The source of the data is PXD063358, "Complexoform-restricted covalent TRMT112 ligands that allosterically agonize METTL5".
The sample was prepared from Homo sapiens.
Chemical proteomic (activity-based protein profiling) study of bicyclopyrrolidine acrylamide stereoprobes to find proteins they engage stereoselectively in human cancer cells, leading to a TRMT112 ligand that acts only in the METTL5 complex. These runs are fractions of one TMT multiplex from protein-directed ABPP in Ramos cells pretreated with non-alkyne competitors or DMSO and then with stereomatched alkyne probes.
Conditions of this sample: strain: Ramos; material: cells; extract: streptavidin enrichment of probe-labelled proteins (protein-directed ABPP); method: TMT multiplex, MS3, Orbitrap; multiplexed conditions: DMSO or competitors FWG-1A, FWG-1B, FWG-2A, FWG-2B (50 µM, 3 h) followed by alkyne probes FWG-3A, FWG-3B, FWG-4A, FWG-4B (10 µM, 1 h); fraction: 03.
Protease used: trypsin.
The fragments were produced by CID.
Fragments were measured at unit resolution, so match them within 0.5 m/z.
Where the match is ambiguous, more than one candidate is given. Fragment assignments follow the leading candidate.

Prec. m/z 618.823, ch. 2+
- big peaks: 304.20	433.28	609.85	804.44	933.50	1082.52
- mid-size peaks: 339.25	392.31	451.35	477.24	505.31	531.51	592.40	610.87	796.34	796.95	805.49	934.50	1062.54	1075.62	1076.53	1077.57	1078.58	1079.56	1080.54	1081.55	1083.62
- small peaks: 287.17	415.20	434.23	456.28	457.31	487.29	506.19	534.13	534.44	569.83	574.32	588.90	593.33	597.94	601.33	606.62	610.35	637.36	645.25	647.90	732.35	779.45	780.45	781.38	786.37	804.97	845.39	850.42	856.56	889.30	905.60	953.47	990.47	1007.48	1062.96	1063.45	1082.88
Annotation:
ion	m/z
y2	304.20
y3	433.28
y5	645.25
y6	732.35
y7	845.39
b1	392.31
b2	505.31
b3	592.40
b5	804.44
b6	933.50
b7	1062.54
y2-NH3	287.17
y3-H2O	415.20
b2-H2O	487.29
b3-H2O	574.32
b5-H2O	786.37
a2	477.24
a6	905.60
p-H2O++	609.85
y3 isotope	434.23
b2 isotope	506.19
b3 isotope	593.33
b6 isotope	934.50
Proposed peptide: [+304.2071]-SLSPDEER (prob. 0.99)
Mods: a TMTpro tag on the N-terminus | Molecular formula: C45[13C]7H86N12[15N]2O20 | Calculated monoisotopic mass: 1235.6318 Da | Share of listed intensity explained: 52% | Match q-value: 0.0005 | Source protein: Telomere-associated protein RIF1 (RIF1, Q5UIP0) | Residues the ladder does not order: P4-D5